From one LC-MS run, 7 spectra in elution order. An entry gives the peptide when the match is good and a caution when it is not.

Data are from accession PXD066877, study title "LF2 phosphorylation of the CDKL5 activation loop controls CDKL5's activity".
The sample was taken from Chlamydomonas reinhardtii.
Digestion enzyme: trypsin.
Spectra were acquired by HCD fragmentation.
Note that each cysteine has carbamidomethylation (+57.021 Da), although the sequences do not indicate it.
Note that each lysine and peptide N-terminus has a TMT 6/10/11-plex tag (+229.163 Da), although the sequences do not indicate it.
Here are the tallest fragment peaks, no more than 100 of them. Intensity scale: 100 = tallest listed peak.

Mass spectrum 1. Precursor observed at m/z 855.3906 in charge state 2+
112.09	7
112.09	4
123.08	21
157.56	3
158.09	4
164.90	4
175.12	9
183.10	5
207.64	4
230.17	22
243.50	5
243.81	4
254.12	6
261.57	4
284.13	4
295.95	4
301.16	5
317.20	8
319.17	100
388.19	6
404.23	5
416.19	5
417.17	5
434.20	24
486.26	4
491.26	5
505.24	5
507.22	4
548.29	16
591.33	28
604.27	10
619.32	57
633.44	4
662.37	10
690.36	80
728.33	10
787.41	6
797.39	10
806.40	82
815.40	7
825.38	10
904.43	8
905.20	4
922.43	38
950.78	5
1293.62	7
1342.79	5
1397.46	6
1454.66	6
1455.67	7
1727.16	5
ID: SSSGAAPPPGS[+79.9663]AN[+0.9840]GSR
Match confidence: fairly confident, 90%
Mods: phosphorylation on S11 and deamidation on N13; Intensity explained: 78%; Bonds covered: 11 of 15; Source protein: Uncharacterized protein (CHLRE_01g020650v5, A0A2K3E639); Observed mass: 1708.767 Da; Order taken from the database: P8-S11, G14-S15
Assignments: y1+ at 175.12, y3+ at 319.17, y4+ at 434.20, y5+ at 505.24, b1+ at 317.20, b2+ at 404.23, b3+ at 491.26, b4+ at 548.29, b5+ at 619.32, b6+ at 690.36, b7+ at 787.41, y1-NH3+ at 158.09, y3-H2O+ at 301.16, y4-H2O+ at 416.19, y4-NH3+ at 417.17, y8-H3PO4+ at 728.33, y9-H3PO4+ at 825.38, y10-H3PO4+ at 922.43, b13-H3PO4+ at 1293.62, a5+ at 591.33, a6+ at 662.37, precursor-H3PO4++ at 806.40, immonium R-NH3 at 112.09, intact tag at 230.17

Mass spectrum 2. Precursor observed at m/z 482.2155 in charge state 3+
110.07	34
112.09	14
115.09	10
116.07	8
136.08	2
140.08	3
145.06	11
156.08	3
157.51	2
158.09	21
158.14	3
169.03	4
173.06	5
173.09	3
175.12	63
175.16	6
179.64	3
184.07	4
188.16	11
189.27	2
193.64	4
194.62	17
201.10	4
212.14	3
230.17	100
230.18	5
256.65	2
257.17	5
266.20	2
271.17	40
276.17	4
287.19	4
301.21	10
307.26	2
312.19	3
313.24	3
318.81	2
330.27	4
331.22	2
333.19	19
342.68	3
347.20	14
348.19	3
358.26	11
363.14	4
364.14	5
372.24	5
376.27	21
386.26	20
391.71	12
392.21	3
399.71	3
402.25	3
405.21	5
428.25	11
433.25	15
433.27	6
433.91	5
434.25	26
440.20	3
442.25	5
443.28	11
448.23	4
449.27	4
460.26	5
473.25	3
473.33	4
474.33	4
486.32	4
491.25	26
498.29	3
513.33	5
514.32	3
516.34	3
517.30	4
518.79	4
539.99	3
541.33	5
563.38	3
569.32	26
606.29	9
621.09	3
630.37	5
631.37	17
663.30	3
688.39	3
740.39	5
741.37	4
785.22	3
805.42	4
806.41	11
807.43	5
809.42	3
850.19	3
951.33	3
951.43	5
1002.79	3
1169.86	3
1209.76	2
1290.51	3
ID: GVGS[+79.9663]GN[+0.9840]GDGSATR
Match confidence: fairly confident, 90%
Mods: phosphorylation on S4 and deamidation on N6; Intensity explained: 39%; Bonds covered: 9 of 12; Source protein: EF-hand domain-containing protein (CHLRE_16g652400v5, A0A2K3CSY2); Observed mass: 1443.625 Da; Order taken from the database: S4-N6, G9-S10
Assignments: y1+ at 175.12, y2+ at 276.17, y3+ at 347.20, y5+ at 491.25, y6+ at 606.29, y7+ at 663.30, b1+ at 287.19, b2+ at 386.26, b3+ at 443.28, y1-NH3+ at 158.09, y5-H2O+ at 473.25, b5-H3PO4+ at 569.32, b7-H3PO4+ at 741.37, a2+ at 358.26, immonium R-NH3 at 112.09, intact tag at 230.17

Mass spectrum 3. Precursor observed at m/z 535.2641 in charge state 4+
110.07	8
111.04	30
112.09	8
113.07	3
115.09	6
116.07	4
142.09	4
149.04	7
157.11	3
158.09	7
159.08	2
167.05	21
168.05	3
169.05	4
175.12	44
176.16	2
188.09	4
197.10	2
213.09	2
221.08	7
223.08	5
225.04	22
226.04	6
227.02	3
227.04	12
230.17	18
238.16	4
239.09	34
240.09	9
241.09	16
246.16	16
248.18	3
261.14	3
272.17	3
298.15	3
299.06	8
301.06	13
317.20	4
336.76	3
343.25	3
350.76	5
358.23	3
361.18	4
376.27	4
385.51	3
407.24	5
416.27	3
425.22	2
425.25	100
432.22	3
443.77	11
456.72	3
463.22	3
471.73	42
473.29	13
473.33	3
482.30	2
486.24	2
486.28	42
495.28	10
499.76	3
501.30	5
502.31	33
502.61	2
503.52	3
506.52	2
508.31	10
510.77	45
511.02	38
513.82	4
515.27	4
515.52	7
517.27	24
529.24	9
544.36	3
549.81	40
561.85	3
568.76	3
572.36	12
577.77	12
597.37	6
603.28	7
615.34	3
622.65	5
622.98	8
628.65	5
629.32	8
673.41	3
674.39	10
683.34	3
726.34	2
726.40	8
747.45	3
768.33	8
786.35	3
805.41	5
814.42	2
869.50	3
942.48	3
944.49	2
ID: SVGVTGRPN[+0.9840]GGS[+79.9663]RGNAADR
Match confidence: fairly confident, 90%
Mods: deamidation on N9 and phosphorylation on S12; Intensity explained: 34%; Bonds covered: 11 of 18; Source protein: Kinesin motor domain-containing protein (CHLRE_13g586500v5, A0A2K3D0S0); Observed mass: 2137.027 Da; Order taken from the database: G6-R7, P8-N9, G10-R13, G14-N15, A17-D18
Assignments: y1+ at 175.12, y3+ at 361.18, y4+ at 432.22, y6+ at 603.28, b1+ at 317.20, b2+ at 416.27, b3+ at 473.29, b4+ at 572.36, b5+ at 673.41, b7++ at 443.77, b9++ at 549.81, y1-H2O+ at 157.11, y1-NH3+ at 158.09, y5-NH3+ at 529.24, y10-H3PO4++ at 471.73, y12-H3PO4++ at 577.77, b7-NH3+ at 869.50, a4+ at 544.36, precursor-H3PO4++++ at 510.77, immonium R-NH3 at 112.09, intact tag at 230.17, precursor-H3PO4++++ iso1 at 511.02

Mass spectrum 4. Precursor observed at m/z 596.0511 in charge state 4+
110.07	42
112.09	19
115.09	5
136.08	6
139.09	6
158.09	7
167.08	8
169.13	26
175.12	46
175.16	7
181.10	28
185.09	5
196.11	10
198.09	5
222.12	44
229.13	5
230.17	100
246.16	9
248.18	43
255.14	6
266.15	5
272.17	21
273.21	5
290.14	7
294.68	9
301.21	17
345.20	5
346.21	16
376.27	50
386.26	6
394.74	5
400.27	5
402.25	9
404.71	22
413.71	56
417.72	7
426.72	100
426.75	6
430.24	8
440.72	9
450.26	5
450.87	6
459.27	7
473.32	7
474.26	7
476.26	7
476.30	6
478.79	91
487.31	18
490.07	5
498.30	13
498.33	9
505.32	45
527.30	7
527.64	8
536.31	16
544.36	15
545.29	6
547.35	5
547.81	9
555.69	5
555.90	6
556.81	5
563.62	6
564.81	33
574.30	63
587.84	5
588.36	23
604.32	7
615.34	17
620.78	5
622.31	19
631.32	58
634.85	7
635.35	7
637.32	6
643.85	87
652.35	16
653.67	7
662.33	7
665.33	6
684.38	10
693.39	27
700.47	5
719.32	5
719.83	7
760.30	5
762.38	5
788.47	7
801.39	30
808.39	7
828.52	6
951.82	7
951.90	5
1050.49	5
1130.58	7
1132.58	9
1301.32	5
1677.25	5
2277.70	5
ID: ATGDGTS[+79.9663]PVGTGDGAGAAKPR
Match confidence: fairly confident, 90%
Lower-ranked matches: ATGDGT[+79.9663]SPVGTGDGAGAAKPR (doubtful, 10%)
Mods: phosphorylation on S7; Intensity explained: 43%; Bonds covered: 16 of 20; Source protein: Uncharacterized protein (CHLRE_04g228550v5, A0A2K3DUU5); Observed mass: 2380.175 Da; Order taken from the database: T6-P8, G14-A15, A18-K19
Assignments for the first candidate: y1+ at 175.12, y2+ at 272.17, y4+ at 700.47, y5++ at 386.26, y6+ at 828.52, y8++ at 478.79, y9++ at 536.31, y10++ at 564.81, y11++ at 615.34, y12++ at 643.85, y13++ at 693.39, b1+ at 301.21, b2+ at 402.25, b3+ at 459.27, b4+ at 574.30, b5+ at 631.32, y1-NH3+ at 158.09, y2-NH3+ at 255.14, y9-H2O++ at 527.30, y12-H2O++ at 634.85, y13-H2O++ at 684.38, b7-H3PO4+ at 801.39, a1+ at 273.21, immonium R-NH3 at 112.09, intact tag at 230.17, y12-H2O++ iso1 at 635.35

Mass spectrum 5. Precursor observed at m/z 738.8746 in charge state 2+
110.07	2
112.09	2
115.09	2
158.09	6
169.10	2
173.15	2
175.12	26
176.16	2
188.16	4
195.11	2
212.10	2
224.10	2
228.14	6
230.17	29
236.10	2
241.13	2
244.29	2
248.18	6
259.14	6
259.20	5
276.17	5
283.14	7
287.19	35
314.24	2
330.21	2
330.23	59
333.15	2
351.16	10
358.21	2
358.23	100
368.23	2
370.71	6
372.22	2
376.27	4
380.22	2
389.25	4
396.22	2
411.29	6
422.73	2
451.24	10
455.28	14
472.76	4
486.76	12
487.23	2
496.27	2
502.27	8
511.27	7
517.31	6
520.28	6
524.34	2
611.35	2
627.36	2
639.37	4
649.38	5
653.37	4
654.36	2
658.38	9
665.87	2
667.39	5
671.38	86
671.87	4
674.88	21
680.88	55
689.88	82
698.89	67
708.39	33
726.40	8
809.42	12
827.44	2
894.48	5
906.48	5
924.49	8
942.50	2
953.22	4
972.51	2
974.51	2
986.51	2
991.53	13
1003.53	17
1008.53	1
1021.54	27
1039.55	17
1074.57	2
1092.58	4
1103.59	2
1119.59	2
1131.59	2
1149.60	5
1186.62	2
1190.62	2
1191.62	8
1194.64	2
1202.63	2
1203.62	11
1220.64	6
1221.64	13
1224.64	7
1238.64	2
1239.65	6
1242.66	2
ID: GAPPSS[+79.9663]PGGALTR
Match confidence: confident, 99%
Mods: phosphorylation on S6; Intensity explained: 56%; Bonds covered: 9 of 12; Source protein: Flagellar associated protein (CHLRE_05g245701v5, A0A2K3DS96); Observed mass: 1475.735 Da; Order taken from the database: P4-S5, P7-G8, G9-A10
Assignments: y1+ at 175.12, y2+ at 276.17, y3+ at 389.25, y5+ at 517.31, y7+ at 671.38, b1+ at 287.19, b2+ at 358.23, b3+ at 455.28, b5+ at 639.37, y1-NH3+ at 158.09, y2-NH3+ at 259.14, y3-NH3+ at 372.22, y7-H2O+ at 653.37, y7-NH3+ at 654.36, y8-H3PO4++ at 370.71, y9-H3PO4+ at 827.44, y10-H3PO4+ at 924.49, y11-H3PO4+ at 1021.54, y11-H3PO4++ at 511.27, y12-H3PO4+ at 1092.58, b6-H3PO4+ at 708.39, a1+ at 259.20, a2+ at 330.23, precursor-H3PO4++ at 689.88, int. AP at 169.10, int. PP at 195.11, int. PGG at 212.10, int. PGGA at 283.14, int. PGGAL at 396.22, immonium R-NH3 at 112.09, intact tag at 230.17

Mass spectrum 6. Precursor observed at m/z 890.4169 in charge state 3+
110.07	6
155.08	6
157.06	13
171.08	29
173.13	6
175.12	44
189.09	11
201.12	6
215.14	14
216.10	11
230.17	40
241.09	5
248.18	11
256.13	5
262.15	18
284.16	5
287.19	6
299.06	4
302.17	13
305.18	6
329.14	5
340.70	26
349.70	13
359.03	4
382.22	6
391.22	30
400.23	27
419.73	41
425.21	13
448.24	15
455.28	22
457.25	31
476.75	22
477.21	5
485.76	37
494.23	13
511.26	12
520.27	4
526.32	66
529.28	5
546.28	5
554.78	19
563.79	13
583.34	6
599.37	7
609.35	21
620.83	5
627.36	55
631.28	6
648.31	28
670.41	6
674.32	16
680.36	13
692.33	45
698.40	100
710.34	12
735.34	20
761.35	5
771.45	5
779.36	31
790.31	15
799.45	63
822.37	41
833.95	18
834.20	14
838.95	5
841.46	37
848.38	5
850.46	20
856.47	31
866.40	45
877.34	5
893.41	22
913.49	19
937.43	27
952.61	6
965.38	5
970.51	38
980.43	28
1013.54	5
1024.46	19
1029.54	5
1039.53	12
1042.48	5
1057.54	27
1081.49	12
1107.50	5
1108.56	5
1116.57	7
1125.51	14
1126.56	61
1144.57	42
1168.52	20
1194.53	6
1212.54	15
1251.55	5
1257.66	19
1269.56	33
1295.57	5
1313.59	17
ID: GPAATATGGGSSITSTSASSPTS[+79.9663]YSR selected as M+1
Match confidence: fairly confident, 95%
Mods: phosphorylation on S23; Intensity explained: 57%; Bonds covered: 17 of 25; Source protein: Uncharacterized protein (CHLRE_08g367250v5, A0A2K3DGY1); Observed mass: 2668.229 Da (M+1 peak); Order taken from the database: P2-A3, T14-S19, P21-S23
Assignments: y1+ at 175.12, y2+ at 262.15, y3+ at 425.21, y6+ at 790.31, y7+ at 877.34, b1+ at 287.19, b3+ at 455.28, b4+ at 526.32, b5+ at 627.36, b6+ at 698.40, b7+ at 799.45, b8+ at 856.47, b9+ at 913.49, b10+ at 970.51, b11+ at 1057.54, b12+ at 1144.57, b13+ at 1257.66, y4-H3PO4+ at 494.23, y6-H3PO4+ at 692.33, y7-H3PO4+ at 779.36, y8-H3PO4+ at 866.40, y9-H3PO4+ at 937.43, y10-H3PO4+ at 1024.46, y11-H3PO4+ at 1125.51, y12-H3PO4+ at 1212.54, y13-H3PO4+ at 1313.59, b5-H2O+ at 609.35, b11-H2O+ at 1039.53, b12-H2O+ at 1126.56, a5+ at 599.37, a6+ at 670.41, a7+ at 771.45, a11+ at 1029.54, a12+ at 1116.57, int. TS-H2O at 171.08, int. SI-CO at 173.13, int. TS at 189.09, int. SI at 201.12, int. IT at 215.14, int. TGG at 216.10, int. SIT-H2O at 284.16, int. SIT at 302.17, intact tag at 230.17

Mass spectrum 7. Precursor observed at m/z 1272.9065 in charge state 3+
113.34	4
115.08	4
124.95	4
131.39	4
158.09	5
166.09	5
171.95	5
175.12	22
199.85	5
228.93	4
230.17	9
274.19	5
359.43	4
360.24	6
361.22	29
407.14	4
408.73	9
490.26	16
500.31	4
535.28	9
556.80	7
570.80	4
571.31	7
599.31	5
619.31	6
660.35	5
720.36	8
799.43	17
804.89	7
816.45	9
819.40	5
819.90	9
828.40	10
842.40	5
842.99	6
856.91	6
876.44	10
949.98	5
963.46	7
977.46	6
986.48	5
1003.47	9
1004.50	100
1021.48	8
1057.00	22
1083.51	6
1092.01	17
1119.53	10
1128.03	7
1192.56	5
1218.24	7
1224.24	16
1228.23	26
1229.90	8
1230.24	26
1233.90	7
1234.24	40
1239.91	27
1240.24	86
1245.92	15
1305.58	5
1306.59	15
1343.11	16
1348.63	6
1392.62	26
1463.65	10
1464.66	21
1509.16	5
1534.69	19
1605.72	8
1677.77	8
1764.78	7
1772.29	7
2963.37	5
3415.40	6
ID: GTGSQRPSS[+79.9663]AGGGAGSEGPGSSAAAASGEDGAGSLEESVR selected as M+2
Match confidence: tentative, 55%
Lower-ranked matches: GTGSQRPS[+79.9663]SAGGGAGSEGPGSSAAAASGEDGAGSLEESVR selected as M+2 (tentative, 40%)
Source protein: PLAT domain-containing protein (CHLRE_03g166800v5, A0A2K3DWS6); Observed mass: 3815.698 Da (M+2 peak)
Assignments for the first candidate: y1+ at 175.12, y2+ at 274.19, y3+ at 361.22, y4+ at 490.26, y5+ at 619.31, y8+ at 876.44, y10+ at 1004.50, y11+ at 1119.53, y13+ at 1305.58, y14+ at 1392.62, y15+ at 1463.65, y16+ at 1534.69, y17+ at 1605.72, b5+ at 660.35, b6+ at 816.45, b6++ at 408.73, y1-NH3+ at 158.09, y10-H2O+ at 986.48, b6-NH3+ at 799.43, b9-H3PO4++ at 535.28, b10-H3PO4++ at 570.80, b11-H3PO4++ at 599.31, b15-H3PO4++ at 720.36, b17-H3PO4++ at 828.40, b18-H3PO4++ at 856.91, b21-H3PO4++ at 977.46, b24-H3PO4++ at 1092.01, a2+ at 360.24, intact tag at 230.17, b10-H3PO4++ iso1 at 571.31, y13+ iso1 at 1306.59, y15+ iso1 at 1464.66